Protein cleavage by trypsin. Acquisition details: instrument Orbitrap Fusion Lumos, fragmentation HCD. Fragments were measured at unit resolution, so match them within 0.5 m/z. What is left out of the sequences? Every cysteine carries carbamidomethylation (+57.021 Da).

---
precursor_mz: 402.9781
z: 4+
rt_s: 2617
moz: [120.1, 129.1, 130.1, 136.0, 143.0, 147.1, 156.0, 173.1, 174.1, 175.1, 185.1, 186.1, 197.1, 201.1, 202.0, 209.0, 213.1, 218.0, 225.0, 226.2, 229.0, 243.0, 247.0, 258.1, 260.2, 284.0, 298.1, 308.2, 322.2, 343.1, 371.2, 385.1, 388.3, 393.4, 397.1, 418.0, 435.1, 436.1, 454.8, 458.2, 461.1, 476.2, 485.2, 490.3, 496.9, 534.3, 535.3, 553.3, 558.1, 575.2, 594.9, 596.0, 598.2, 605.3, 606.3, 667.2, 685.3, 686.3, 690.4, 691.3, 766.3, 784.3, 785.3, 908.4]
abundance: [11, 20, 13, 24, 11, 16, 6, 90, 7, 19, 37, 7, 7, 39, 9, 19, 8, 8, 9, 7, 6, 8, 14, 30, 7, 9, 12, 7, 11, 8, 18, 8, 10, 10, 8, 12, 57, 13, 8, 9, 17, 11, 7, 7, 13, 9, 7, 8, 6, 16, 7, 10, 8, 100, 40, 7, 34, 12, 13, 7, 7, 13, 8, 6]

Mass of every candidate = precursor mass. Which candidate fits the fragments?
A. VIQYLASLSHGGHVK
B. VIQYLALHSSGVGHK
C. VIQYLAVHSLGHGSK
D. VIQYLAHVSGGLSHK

Answer: D
Ion types: b and y; matched: 8 for A, 8 for B, 13 for C and 17 for D.

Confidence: near certain, 99%
Annotation: y1 147.1, y2 284.0, y3 371.2, y6 598.2, y7 685.3, y7^2 343.1, y8 784.3, y9^2 461.1, y10^2 496.9, y11^2 553.3, b2 213.1, y1-18 129.1, a2 185.1, a4 476.2, immonium Y 136.0, y7 13C 686.3, y8 13C 785.3